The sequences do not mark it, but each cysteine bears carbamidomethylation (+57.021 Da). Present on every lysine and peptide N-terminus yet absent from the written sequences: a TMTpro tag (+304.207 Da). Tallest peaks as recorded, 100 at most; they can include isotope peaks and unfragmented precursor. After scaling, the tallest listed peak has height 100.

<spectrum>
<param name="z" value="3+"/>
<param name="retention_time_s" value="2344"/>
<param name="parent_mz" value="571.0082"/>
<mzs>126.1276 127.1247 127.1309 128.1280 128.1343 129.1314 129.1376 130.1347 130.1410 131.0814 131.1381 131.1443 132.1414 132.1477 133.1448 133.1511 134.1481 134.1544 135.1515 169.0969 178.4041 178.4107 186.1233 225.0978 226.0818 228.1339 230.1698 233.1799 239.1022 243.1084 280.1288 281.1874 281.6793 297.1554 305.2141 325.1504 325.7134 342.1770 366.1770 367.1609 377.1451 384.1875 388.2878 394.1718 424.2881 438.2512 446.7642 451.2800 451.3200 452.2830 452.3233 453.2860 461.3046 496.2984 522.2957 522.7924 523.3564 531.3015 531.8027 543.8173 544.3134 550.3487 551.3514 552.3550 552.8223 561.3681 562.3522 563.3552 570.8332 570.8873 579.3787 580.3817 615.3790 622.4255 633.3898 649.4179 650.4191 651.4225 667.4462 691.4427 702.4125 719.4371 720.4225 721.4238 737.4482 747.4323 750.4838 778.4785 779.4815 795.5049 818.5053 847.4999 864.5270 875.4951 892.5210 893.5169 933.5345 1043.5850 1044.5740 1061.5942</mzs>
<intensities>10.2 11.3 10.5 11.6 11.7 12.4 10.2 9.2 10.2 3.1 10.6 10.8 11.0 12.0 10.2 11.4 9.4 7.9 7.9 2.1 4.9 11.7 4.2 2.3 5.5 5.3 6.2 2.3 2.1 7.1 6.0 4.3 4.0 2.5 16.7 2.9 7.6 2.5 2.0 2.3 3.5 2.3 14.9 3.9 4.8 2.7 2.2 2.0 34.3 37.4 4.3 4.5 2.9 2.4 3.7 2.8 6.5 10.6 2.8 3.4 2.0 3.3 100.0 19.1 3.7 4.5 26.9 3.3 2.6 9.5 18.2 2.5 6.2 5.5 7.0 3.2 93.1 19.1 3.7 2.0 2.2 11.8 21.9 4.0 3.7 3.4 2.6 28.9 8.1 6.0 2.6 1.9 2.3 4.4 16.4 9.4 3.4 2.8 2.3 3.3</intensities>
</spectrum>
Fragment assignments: nothing assigned
Call: unidentified
Measured neutral mass: 1710.003 Da

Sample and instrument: Taxon: Homo sapiens. Experimental condition: strain: HCT116; material: cell lysate; extract: soluble fraction after 48-58 °C heat gradient; multiplexed treatments: water control, O-acetyl-ADP-ribose, ADP-ribose, nicotinamide, NAD, AMP (1 mM each). Peptides were generated by digestion with trypsin. Mass spectrometer: Orbitrap Fusion Lumos. Fragmentation method: HCD.